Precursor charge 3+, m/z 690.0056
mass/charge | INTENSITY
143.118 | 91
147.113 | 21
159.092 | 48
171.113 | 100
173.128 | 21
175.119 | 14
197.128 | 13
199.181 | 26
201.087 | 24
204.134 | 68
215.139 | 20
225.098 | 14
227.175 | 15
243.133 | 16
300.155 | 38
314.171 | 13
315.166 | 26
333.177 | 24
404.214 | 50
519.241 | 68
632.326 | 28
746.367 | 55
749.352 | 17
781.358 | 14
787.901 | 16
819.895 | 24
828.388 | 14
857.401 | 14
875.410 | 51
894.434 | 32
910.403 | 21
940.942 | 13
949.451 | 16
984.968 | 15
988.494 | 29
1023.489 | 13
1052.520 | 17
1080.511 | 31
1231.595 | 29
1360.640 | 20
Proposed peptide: VAELASHEGWLENIDAEGK
Probability: 99%
Theoretical neutral mass: 2066.9909 Da | Mass error: +2.0 ppm | Matched intensity: 85% | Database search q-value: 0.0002 | Protein match: Spectrin beta chain, erythrocytic (SPTB, P11277)
What each peak is: 143.118 is a2, 147.113 is y1, 159.092 is immonium W, 171.113 is b2, 201.087 is AE internal, 204.134 is y2, 215.139 is EL-CO internal, 225.098 is SH internal, 243.133 is EL internal, 300.155 is b3, 314.171 is AEL internal, 315.166 is y3-H2O, 333.177 is y3, 404.214 is y4, 519.241 is y5, 632.326 is y6, 746.367 is y7, 749.352 is y13^2, 828.388 is y15^2, 857.401 is y8-H2O, 875.410 is y8, 894.434 is b9, 940.942 is y17-NH3^2, 949.451 is y17^2, 984.968 is y18^2, 988.494 is y9, 1052.520 is a10, 1080.511 is b10, 1231.595 is y11, 1360.640 is y12

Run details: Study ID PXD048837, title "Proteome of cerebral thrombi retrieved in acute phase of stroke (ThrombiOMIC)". Sample origin: Homo sapiens. Sample details: material: cerebral thrombus; clinical group: acute ischemic stroke with large vessel occlusion; treatment: mechanical thrombectomy; extract: gel portion 130-40 kDa, in-gel tryptic digest. Digested with trypsin. Fragmentation was carried out by HCD, with Q Exactive as the instrument.